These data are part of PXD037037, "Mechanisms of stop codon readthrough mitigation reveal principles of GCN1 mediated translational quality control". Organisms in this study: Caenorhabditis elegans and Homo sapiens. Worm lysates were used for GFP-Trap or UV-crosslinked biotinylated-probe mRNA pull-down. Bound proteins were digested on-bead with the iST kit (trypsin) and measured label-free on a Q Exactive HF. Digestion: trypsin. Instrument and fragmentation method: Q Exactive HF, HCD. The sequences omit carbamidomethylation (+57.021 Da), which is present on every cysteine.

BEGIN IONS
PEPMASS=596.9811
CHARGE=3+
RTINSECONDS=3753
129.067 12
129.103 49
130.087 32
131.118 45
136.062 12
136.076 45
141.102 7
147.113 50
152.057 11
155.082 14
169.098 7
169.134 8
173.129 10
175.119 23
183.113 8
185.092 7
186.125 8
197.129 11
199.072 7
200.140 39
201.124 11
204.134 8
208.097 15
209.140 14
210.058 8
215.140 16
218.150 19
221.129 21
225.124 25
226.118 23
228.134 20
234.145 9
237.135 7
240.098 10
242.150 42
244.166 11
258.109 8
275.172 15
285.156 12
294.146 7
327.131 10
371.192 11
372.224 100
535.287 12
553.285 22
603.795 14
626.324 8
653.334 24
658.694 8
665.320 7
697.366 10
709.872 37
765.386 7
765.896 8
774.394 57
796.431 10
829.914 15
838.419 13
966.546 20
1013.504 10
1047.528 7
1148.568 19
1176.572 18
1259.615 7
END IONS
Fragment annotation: 147.113 [y1+ +K]; 218.150 [y2+ +A]; 275.172 [y3+ +G]; 372.224 [y4+ +P]; 535.287 [y5+ +Y]; 603.795 [y11++]; 653.334 [y12++ +V]; 709.872 [y13++ +L]; 774.394 [y14++ +E]; 838.419 [y15++ +Q]; 242.150 [b2+ +LQ]; 371.192 [b3+ +E]; 129.103 [y1-H2O+]; 130.087 [y1-NH3+]; 200.140 [y2-H2O+]; 201.124 [y2-NH3+]; 765.386 [y14-H2O++]; 829.914 [y15-NH3++]; 225.124 [b2-NH3+]; 129.067 [GA internal]; 155.082 [PG internal]; 226.118 [PGA internal]; 240.098 [QE-H2O internal]; 258.109 [QE internal]; 136.076 [imm. Y]
Candidates, best first: {"LQELVNRGDTQYPGAK": 0.99}
Modified residues: none; Monoisotopic mass: 1787.9166 Da; Explained intensity: 59%; Cleavages seen: 10 of 15; Protein match: DNA-directed RNA polymerase II subunit RPB1 (ama-1, P16356); Order not fixed by the main ion series: N6-Q11